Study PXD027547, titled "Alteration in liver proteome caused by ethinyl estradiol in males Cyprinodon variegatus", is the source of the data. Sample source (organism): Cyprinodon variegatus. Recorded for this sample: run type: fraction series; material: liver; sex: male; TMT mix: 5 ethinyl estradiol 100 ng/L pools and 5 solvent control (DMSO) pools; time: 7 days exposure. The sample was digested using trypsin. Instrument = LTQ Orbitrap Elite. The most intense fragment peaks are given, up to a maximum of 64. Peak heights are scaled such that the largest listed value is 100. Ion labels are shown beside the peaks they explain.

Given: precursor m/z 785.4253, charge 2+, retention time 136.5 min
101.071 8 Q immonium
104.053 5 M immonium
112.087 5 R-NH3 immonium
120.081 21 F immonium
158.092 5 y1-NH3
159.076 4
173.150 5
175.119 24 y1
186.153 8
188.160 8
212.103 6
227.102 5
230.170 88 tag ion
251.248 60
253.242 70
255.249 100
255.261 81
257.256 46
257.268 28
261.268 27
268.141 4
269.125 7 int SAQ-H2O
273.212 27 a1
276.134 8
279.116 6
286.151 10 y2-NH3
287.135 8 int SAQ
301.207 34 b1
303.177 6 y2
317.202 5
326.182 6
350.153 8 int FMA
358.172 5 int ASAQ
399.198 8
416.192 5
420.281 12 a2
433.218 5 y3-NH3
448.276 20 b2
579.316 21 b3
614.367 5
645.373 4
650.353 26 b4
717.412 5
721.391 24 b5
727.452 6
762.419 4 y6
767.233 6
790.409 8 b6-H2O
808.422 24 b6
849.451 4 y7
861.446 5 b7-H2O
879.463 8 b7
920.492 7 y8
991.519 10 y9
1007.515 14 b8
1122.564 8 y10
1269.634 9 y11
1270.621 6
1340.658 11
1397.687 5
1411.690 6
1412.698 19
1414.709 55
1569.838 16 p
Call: (tmt)-AFMAASAQLFQR
Assignment confidence: almost certain
PTMs: a TMT 6/10/11-plex tag on the N-terminus
Calculated monoisotopic mass: 1568.8336 Da
Precursor mass error: +1.5 ppm
Intensity explained: 44%
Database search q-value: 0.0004
Source protein: Hydroxymethylglutaryl-CoA synthase (A0A3Q2EHD3)
Residues: 358-369
Species: Cyprinodon variegatus
Observed mass: 1568.836 Da